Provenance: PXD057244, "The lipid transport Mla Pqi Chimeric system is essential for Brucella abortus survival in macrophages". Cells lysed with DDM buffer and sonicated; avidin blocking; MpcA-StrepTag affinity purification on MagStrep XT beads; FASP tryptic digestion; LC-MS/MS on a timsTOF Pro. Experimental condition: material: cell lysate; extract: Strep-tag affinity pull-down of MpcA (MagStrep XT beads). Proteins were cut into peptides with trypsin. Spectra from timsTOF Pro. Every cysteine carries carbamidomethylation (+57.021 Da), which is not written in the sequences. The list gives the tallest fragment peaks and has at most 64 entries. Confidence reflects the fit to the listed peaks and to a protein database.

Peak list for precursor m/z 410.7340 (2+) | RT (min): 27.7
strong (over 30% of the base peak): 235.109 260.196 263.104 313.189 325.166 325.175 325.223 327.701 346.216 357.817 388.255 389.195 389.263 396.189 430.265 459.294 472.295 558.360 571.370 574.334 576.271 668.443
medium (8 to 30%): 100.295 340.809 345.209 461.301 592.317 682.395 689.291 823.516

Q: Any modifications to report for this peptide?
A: Modifications to report: none.

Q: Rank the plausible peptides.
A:
- DFVAGALK 0.99

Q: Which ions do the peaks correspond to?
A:
a2 235.11
y2 260.20
b2 263.10
internal AGAL 313.19
y4 388.26
y5 459.29
y6 558.36

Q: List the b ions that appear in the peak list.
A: b2.

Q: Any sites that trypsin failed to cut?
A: None were missed.

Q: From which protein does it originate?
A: nitrate reductase (quinone) (narG, Q577B4), residues 683 to 690.